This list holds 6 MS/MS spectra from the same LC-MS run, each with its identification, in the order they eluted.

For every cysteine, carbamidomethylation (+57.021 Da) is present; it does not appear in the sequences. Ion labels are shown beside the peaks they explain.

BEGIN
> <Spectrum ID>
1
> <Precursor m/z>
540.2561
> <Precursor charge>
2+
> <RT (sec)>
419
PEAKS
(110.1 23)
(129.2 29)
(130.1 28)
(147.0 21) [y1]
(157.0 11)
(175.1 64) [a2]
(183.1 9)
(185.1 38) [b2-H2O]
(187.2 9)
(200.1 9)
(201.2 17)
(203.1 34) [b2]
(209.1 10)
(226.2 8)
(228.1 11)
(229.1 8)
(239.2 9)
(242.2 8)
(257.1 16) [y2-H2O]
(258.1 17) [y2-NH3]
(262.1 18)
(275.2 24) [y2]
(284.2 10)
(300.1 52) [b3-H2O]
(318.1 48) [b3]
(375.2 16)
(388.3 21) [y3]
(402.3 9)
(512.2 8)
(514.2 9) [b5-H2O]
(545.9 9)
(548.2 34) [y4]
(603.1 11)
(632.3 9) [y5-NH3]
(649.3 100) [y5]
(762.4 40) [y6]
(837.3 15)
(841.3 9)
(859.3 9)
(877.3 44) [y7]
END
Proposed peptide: DSDLTCLQK (0.99)

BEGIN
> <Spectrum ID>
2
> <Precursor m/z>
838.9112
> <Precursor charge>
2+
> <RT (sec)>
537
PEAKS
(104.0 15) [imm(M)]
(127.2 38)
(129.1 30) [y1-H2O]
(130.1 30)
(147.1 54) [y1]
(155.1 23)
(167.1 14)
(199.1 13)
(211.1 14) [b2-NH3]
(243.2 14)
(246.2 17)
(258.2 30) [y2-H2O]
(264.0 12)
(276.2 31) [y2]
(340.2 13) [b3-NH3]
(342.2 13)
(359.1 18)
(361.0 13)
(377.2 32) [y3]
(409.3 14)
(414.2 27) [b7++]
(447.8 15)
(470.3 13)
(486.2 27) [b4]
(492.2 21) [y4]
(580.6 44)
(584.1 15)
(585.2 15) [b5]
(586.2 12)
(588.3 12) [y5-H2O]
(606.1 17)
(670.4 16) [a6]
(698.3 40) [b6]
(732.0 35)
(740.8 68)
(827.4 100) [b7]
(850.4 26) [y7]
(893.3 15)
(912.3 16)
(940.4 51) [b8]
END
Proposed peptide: AREEVIELMNDTEK (0.99)

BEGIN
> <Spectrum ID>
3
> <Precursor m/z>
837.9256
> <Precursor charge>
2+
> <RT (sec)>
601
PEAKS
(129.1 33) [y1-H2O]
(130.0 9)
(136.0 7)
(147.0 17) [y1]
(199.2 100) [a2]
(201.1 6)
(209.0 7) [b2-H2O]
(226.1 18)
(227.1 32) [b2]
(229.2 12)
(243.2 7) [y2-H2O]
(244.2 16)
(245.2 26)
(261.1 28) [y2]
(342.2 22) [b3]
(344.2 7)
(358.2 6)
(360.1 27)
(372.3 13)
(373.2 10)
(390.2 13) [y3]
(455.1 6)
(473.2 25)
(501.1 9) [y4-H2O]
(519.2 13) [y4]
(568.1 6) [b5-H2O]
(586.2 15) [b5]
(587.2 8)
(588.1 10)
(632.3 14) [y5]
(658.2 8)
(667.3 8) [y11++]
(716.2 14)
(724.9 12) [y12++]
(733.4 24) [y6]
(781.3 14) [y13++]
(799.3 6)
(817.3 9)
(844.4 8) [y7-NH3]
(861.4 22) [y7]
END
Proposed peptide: LLDEDLDKTLEENK (0.99)

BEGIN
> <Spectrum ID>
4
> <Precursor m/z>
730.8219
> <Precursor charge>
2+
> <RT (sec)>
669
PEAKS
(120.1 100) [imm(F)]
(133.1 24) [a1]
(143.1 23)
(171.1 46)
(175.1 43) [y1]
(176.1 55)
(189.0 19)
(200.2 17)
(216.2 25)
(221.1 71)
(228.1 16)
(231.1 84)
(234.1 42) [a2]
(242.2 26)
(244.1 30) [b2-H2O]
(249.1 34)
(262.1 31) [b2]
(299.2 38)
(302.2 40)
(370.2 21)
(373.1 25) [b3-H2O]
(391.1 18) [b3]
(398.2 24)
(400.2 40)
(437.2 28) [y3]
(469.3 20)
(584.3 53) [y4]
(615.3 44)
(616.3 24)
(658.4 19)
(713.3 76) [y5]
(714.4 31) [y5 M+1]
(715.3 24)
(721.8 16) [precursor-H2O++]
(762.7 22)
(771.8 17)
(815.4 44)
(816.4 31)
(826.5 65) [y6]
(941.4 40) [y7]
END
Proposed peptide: CTEEDLEFYVR (0.99)

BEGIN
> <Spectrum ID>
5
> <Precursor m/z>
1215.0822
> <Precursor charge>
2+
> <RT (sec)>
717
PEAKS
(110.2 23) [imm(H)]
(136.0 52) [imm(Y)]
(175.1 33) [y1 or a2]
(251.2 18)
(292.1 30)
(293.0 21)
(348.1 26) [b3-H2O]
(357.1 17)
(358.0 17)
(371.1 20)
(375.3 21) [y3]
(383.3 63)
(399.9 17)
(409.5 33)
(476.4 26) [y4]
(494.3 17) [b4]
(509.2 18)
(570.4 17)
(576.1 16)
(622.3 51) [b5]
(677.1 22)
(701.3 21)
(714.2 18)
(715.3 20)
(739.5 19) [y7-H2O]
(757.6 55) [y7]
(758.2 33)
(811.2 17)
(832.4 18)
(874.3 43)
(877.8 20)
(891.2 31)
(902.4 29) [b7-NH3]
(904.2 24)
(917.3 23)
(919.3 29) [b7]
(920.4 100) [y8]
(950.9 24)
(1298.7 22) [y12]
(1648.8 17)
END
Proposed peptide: DSYQQCHIVGAYSYPIATLSR (0.90)

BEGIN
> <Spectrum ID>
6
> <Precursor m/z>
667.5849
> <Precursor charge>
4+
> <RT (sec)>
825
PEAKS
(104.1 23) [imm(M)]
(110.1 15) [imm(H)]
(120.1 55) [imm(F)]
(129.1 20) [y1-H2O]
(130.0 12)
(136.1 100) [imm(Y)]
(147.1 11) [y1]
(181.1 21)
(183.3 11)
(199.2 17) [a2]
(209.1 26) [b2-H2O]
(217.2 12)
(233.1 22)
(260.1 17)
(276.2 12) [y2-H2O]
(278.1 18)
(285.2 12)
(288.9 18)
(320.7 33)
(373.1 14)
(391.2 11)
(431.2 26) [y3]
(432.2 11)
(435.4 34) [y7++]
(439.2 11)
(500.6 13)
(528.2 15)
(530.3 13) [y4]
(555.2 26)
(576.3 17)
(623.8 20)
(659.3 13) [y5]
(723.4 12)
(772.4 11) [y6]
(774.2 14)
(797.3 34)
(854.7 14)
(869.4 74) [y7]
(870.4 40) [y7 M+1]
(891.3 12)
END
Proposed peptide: EPPYKVEESGYAGFIMPIEVHFK (0.90)

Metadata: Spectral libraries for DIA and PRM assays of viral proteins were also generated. Protein digestion was performed with trypsin. Run on Orbitrap Fusion Lumos. Fragment m/z values are accurate only to about 0.5.